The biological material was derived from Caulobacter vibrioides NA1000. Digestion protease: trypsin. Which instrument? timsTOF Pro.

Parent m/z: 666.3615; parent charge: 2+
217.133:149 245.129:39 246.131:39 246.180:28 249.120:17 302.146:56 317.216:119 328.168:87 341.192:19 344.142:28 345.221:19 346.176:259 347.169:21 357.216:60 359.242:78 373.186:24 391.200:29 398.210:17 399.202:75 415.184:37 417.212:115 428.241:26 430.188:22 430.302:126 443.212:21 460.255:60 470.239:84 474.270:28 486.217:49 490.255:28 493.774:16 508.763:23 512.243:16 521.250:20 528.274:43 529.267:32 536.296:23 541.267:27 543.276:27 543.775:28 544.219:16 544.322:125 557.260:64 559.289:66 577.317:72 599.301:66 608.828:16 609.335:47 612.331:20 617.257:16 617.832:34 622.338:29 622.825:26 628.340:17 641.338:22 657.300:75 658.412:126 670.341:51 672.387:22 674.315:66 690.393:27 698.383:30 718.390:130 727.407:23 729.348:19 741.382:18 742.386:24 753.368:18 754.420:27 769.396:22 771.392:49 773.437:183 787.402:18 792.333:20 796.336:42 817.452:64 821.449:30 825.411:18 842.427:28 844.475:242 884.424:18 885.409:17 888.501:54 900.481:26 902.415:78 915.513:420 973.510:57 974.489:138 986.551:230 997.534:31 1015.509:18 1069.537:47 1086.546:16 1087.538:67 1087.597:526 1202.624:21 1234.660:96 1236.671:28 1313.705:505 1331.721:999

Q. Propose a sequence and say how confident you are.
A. PFTAAADIDLAVK
How sure: 99%

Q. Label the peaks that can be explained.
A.
a2	217.133
b2	245.129
y2	246.180
y3	317.216
b3-H2O	328.168
internal DID	344.142
b3	346.176
b4-H2O	399.202
internal ADID	415.184
b4	417.212
y4	430.302
b5-H2O	470.239
y10^2+	493.774
b6-H2O	541.267
b6	559.289
y12-H2O^2+	608.828
y12^2+	617.832
y6	658.412
b7	674.315
b8-H2O	769.396
y7	773.437
b8	787.402
y8	844.475
b9-H2O	884.424
b9	902.415
y9	915.513
y10	986.551
b10	1015.509
b11	1086.546
y11	1087.597
y12	1234.660
precursor	1331.721

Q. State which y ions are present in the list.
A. y2, y3, y4, y6, y7, y8, y9, y10, y11 and y12.